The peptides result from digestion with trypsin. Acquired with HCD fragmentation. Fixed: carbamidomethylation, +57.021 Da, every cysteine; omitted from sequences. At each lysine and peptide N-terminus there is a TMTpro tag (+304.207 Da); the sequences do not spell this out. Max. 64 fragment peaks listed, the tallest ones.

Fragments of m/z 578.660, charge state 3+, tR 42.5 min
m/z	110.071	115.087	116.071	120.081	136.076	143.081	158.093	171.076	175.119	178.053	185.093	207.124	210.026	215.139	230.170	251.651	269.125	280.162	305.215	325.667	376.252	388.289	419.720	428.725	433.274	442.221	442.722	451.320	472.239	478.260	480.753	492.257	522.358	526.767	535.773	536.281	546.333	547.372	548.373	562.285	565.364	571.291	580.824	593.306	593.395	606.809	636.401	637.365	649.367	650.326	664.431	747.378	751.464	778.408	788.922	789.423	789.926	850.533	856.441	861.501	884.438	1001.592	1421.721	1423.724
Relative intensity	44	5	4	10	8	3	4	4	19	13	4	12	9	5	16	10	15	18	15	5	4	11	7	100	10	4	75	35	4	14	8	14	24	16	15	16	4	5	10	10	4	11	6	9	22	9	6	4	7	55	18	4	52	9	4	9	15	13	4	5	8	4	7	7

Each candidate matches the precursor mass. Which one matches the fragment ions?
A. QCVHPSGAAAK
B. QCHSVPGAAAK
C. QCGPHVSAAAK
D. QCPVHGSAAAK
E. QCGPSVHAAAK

Result: C, QCGPHVSAAAK. b and y ions matched in the spectrum: 9 for A, 9 for B, 16 for C, 12 for D and 11 for E.

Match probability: 99%
Annotation:
* 110.07 = H immonium
* 115.09 = int(AA-CO)
* 143.08 = int(AA)
* 305.22 = whole tag
* 433.27 = b1
* 442.72 = b5++
* 451.32 = y1
* 492.26 = b6++
* 522.36 = y2
* 526.77 = b7-H2O++
* 535.77 = b7++
* 562.29 = b8-H2O++
* 571.29 = b8++
* 593.31 = b2
* 593.40 = y3
* 606.81 = b9++
* 650.33 = b3
* 664.43 = y4
* 747.38 = b4
* 751.46 = y5
* 850.53 = y6
* 856.44 = a5
* 884.44 = b5